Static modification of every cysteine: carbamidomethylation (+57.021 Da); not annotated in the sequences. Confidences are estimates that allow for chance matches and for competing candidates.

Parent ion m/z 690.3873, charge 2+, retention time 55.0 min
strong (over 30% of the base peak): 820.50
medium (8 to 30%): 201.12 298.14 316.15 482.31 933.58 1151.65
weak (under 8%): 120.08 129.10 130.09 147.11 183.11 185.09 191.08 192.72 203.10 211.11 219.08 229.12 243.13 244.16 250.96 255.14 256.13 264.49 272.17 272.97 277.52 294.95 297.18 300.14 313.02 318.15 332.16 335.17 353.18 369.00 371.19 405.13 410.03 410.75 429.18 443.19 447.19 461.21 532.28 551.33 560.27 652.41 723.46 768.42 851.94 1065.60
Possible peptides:
* Q[+0.9840]VSMLPAGLPLPR - 99%
Chemical formula: C62H106N16O17S; Calculated monoisotopic mass: 1378.7643 Da; Precursor mass error: -3.0 ppm; Intensity explained: 75%; Species: Homo sapiens; Measured neutral mass: 1378.760 Da
Assigned peaks: internal-SM-CO 191.08; a2 201.12; b2-H2O 211.11; internal-SM 219.08; b2 229.12; y2-NH3 255.14; y2 272.17; b3-H2O 298.14; internal-VSM-H2O 300.14; b3 316.15; internal-VSM 318.15; internal-SML 332.16; y8^2 410.75; b4-H2O 429.18; b4 447.19; y4 482.31; a5 532.28; b5 560.27; y6 652.41; y8 820.50; y9 933.58; y11 1151.65

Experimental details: Organism(s): Homo sapiens. Fragmentation: HCD.